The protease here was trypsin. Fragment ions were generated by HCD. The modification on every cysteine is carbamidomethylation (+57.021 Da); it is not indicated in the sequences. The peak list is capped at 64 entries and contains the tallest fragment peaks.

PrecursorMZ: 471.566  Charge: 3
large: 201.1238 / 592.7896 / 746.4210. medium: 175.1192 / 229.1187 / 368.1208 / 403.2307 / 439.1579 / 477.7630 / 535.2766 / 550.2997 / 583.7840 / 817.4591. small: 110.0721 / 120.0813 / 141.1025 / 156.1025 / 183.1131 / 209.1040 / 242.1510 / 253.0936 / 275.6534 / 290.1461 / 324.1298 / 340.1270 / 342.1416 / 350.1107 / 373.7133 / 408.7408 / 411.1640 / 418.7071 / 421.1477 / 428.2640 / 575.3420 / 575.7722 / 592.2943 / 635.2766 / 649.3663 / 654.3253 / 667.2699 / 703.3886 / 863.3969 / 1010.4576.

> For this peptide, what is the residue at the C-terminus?
Arginine, i.e. R.

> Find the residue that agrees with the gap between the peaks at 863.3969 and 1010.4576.
The observed gap, 147.0607, agrees with the residue mass of phenylalanine (F), 147.0684.

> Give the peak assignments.
110.0721 [immonium H], 120.0813 [immonium F], 175.1192 [y1], 201.1238 [a2], 209.1040 [internal-HA], 229.1187 [b2], 253.0936 [internal-DH], 275.6534 [y4(2+)], 290.1461 [y2], 324.1298 [internal-DHA], 368.1208 [internal-N[+0.9840]DH], 373.7133 [y6(2+)], 403.2307 [y3], 439.1579 [internal-N[+0.9840]DHA], 477.7630 [y8(2+)], 535.2766 [y9(2+)], 550.2997 [y4], 583.7840 [y10-H2O(2+)], 592.7896 [y10(2+)], 649.3663 [y5], 667.2699 [b6], 746.4210 [y6], 817.4591 [y7], 863.3969 [b8], 1010.4576 [b9]

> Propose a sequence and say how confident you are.
1) DIN[+0.9840]DHAPVFLDR	high